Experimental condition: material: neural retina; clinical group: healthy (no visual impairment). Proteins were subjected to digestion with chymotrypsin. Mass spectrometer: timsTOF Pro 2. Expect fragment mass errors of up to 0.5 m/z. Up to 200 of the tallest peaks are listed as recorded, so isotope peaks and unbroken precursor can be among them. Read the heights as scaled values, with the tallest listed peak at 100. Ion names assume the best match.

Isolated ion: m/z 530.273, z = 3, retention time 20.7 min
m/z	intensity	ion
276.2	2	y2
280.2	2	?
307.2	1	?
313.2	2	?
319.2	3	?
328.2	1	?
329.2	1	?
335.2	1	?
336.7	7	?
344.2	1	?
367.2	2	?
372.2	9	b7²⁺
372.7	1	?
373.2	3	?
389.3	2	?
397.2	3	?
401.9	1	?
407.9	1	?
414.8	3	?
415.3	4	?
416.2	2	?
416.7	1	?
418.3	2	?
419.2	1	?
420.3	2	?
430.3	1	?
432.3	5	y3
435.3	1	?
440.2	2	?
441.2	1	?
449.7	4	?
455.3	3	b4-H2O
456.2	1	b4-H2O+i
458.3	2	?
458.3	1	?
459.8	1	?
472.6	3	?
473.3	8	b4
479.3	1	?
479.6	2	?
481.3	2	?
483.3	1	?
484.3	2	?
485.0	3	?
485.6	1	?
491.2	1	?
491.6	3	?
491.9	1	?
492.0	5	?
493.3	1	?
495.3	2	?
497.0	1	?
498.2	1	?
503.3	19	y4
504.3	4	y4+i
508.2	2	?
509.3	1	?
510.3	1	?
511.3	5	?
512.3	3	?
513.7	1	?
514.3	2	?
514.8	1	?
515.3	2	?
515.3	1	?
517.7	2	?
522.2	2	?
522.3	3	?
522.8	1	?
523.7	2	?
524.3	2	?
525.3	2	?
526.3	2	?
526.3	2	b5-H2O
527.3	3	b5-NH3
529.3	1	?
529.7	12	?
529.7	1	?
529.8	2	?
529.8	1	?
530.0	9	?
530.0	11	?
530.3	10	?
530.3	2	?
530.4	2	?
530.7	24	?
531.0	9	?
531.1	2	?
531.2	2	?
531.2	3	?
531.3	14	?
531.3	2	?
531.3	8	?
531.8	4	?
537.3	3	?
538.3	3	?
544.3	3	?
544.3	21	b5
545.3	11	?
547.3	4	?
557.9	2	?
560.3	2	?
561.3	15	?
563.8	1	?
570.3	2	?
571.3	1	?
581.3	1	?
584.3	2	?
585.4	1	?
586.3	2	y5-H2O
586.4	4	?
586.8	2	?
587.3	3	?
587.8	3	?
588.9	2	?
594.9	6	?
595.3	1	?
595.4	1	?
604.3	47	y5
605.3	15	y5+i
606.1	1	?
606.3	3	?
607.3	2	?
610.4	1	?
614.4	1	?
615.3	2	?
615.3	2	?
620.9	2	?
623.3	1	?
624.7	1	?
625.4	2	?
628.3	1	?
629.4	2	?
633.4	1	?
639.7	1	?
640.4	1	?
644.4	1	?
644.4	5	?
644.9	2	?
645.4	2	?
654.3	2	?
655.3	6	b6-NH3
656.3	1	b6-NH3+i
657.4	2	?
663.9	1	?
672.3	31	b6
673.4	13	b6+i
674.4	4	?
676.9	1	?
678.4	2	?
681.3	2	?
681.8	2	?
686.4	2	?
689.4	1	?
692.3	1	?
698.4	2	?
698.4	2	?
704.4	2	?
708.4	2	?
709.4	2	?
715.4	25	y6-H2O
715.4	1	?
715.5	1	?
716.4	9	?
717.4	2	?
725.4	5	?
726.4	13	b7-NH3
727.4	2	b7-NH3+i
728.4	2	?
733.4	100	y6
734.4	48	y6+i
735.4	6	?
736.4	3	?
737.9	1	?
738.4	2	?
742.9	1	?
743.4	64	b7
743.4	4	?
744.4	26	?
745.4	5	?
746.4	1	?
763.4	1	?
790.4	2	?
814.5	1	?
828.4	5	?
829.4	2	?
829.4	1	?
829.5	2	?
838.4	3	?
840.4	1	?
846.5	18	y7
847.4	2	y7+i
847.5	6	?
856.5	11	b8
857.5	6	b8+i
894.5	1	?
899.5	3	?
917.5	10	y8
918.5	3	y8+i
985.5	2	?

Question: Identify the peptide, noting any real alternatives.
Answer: KTNEAQAIETARAW - 99%

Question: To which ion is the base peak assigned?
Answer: Ion y6 is the peak at m/z 733.4: the last 6 residues (ETARAW), charge 1+.

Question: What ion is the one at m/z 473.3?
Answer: The identity of the m/z 473.3 peak is b4: the first 4 residues (KTNE), charge 1+.

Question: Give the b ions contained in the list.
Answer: b4, b5, b6, b7 and b8.

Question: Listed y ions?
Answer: y2, y3, y4, y5, y6, y7 and y8.